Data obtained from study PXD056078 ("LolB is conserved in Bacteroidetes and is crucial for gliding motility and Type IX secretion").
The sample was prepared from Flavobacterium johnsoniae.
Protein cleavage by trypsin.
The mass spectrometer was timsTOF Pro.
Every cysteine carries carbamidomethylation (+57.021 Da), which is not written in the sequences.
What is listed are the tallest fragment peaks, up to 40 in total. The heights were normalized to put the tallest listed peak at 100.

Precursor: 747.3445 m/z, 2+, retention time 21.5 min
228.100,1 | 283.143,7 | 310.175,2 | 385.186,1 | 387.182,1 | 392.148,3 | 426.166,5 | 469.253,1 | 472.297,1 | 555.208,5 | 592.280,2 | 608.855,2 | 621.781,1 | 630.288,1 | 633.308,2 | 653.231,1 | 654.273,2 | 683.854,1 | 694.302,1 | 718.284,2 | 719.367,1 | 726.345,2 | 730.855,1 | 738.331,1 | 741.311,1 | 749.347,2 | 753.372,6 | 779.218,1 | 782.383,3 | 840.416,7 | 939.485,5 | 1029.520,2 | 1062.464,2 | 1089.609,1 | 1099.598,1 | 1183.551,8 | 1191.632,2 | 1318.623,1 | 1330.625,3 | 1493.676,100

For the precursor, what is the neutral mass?
M = (m/z − 1.00728) × 2 = 1492.674 Da.

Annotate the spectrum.
ion	m/z
y(2)	310.18
y(6)	753.37
y(7)	840.42
y(8)	939.49
y(10)	1183.55
y(10)²⁺	592.28
y(11)	1330.63
b(3)	426.17
b(4)	555.21
b(5)	654.27
b(6)	741.31
a(2)	283.14
precursor-H2O²⁺	738.33
precursor	1493.68
FDE internal	392.15

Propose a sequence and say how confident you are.
YFDEVSGEEKYK
Probability: 99%

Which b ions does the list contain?
b3, b4, b5 and b6.